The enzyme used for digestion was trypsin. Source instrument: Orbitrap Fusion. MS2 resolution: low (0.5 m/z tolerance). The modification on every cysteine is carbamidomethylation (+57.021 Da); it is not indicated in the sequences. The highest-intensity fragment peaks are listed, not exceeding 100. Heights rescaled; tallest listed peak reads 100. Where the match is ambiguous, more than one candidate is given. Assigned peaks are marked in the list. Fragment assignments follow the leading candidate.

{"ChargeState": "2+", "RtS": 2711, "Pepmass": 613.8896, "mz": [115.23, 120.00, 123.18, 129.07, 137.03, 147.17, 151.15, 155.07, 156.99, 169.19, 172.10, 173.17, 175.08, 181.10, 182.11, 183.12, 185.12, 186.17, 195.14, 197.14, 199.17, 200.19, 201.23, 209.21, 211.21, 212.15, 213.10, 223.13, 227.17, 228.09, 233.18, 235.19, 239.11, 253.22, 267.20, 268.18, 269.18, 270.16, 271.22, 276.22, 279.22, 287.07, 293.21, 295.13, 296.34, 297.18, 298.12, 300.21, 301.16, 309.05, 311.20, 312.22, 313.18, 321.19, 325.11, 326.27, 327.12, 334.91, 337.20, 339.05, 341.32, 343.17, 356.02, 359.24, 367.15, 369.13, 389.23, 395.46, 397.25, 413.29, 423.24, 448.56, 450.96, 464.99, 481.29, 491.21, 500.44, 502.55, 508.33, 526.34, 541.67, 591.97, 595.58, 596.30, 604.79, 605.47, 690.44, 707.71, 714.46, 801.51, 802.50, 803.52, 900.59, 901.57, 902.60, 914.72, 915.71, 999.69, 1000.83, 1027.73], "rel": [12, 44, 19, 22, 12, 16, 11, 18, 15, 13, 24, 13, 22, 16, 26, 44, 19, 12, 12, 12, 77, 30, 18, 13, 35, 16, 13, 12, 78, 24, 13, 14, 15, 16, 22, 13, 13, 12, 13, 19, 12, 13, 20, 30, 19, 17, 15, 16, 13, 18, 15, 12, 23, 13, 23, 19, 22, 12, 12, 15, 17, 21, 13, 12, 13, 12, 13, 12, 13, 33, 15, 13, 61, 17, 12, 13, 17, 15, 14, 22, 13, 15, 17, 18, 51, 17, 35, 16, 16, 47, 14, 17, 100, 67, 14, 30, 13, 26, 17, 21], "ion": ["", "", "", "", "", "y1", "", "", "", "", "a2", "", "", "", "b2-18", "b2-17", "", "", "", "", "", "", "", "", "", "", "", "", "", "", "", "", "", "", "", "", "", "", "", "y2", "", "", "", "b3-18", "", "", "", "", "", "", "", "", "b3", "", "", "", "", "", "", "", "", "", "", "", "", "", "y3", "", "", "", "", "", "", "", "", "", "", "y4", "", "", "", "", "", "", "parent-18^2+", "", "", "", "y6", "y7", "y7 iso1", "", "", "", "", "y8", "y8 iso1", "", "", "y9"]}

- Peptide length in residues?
  11 residues in total.

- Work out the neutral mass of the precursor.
  Multiplying (m/z − 1.00728) by 2 gives a neutral mass of 1225.765 Da.

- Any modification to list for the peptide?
  Negative.

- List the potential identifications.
  QAILSLVLIEK - 0.99

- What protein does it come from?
  Aspartate carbamoyltransferase catalytic subunit (pyrB, P57450), residues 298 to 308.

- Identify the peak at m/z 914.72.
  For m/z 914.72, the assignment is y8: the last 8 residues (LSLVLIEK), charge 1+.

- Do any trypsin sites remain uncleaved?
  None present.

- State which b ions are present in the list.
  b3.